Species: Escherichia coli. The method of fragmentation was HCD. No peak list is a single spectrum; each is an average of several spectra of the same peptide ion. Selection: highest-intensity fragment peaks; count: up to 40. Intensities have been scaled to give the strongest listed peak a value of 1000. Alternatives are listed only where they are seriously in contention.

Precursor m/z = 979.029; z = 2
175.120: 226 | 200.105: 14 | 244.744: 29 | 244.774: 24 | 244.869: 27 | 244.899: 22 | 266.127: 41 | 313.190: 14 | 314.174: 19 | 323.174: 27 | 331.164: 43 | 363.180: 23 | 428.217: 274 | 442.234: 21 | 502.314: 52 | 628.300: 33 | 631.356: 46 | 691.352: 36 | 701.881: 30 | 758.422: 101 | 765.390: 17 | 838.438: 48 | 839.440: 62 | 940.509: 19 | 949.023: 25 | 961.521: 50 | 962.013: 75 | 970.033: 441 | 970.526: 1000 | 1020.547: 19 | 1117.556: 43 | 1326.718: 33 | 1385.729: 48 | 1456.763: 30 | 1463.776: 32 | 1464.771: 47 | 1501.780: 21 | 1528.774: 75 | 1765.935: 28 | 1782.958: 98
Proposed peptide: QALELPRELFEEQAKR 0.99
Modifications: none; Share of listed intensity explained: 66%; Cleavages seen: 8 of 15; Taxon: Escherichia coli
Fragment ions:
y1	175.120
y4	502.314
y5	631.356
y8	1020.547
y11++	701.881
y12++	758.422
b2	200.105
b3	313.190
b4	442.234
b11	1326.718
b15	1782.958
y11-NH3	1385.729
b15-NH3	1765.935
precursor-H2O++	970.033
precursor-NH3++	970.526
internal ALE	314.174